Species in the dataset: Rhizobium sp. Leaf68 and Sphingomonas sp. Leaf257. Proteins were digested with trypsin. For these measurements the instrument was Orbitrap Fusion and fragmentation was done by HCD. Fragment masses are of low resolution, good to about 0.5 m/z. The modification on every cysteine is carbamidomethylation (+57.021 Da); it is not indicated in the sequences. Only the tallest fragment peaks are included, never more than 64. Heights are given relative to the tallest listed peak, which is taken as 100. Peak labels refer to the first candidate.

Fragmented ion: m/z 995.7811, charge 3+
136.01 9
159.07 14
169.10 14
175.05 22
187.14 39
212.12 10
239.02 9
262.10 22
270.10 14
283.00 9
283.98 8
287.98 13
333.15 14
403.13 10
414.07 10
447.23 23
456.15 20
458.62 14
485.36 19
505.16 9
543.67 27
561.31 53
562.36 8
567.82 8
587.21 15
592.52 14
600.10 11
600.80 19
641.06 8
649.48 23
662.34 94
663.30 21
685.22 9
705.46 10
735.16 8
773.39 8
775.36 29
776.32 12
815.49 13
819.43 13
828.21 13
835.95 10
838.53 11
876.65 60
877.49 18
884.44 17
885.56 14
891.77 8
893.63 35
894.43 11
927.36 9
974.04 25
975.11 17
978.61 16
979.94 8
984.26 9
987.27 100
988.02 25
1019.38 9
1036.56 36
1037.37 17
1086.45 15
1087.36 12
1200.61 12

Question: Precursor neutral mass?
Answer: Result 2984.321 Da; calc: (m/z − 1.00728) × 3.

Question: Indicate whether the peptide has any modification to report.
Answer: No, there is none to report.

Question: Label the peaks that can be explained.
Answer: [(136.01, "immonium Y"), (159.07, "immonium W"), (175.05, "y1"), (262.10, "y2"), (333.15, "y3"), (403.13, "b3"), (447.23, "y4"), (458.62, "b7++"), (543.67, "b9++"), (561.31, "y5"), (562.36, "y5 iso1"), (649.48, "b11++"), (662.34, "y6"), (663.30, "y6 iso1"), (775.36, "y7"), (776.32, "y7 iso1"), (819.43, "b15-H2O++"), (828.21, "b15++"), (835.95, "y15-H2O++"), (876.65, "y8"), (877.49, "y8 iso1"), (893.63, "y16++"), (987.27, "b8"), (1036.56, "y9"), (1037.37, "y9 iso1"), (1086.45, "b9"), (1087.36, "b9 iso1"), (1200.61, "b10")]

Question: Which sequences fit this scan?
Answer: MDRPEWTAVNPATGEMYCTLTNNASR (very high, 99%)

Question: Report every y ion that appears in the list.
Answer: y1, y2, y3, y4, y5, y6, y7, y8, y9 and y16.